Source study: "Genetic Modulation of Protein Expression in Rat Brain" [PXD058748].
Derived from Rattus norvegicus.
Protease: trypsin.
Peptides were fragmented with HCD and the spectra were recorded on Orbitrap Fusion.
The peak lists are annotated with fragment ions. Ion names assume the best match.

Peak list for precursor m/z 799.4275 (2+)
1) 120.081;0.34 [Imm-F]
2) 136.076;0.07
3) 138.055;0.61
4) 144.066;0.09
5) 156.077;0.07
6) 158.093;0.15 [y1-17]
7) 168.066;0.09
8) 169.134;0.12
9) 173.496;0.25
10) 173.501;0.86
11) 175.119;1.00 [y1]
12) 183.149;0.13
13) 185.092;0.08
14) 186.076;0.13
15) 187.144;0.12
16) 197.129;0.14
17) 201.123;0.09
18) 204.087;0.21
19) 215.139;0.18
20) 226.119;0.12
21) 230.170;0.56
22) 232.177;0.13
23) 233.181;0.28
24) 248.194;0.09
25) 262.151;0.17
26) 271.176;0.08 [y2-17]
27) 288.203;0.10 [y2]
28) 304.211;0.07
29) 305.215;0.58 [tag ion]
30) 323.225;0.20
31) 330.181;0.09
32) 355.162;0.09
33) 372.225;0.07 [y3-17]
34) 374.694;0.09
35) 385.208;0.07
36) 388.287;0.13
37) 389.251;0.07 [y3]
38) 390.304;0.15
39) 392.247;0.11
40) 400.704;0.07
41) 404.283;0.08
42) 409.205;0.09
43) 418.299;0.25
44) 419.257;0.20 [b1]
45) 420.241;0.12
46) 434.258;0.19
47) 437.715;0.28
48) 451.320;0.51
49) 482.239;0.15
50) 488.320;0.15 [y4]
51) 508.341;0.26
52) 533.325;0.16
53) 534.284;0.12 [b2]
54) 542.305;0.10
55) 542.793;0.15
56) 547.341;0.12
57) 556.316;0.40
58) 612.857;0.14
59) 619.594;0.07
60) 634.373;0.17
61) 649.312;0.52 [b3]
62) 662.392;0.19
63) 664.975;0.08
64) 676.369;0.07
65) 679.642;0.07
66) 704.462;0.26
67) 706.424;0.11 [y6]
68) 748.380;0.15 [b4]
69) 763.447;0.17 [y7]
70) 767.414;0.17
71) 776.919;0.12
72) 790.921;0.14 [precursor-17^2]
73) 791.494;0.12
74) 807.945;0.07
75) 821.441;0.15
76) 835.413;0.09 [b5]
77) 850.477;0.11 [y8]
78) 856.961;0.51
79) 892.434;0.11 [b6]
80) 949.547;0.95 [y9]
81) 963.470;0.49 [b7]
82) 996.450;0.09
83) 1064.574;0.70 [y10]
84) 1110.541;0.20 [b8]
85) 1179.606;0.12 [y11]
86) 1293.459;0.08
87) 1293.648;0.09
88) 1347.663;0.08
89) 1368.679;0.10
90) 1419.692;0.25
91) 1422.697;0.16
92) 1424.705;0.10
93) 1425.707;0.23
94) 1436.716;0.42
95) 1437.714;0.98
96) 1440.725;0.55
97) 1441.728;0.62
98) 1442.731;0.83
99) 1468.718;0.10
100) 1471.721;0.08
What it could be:
#1 [TMTpro]-NDDVSGAFVTLR | 0.99
Molecular formula: C63[13C]7H113N17[15N]2O23; Calculated monoisotopic mass: 1596.8432 Da; Precursor mass error: -1.7 ppm; Intensity explained: 30%; Source protein: A-type voltage-gated potassium channel KCND1 (Kcnd1, D3ZYK3); Organism: Rattus norvegicus; Order taken from the database: none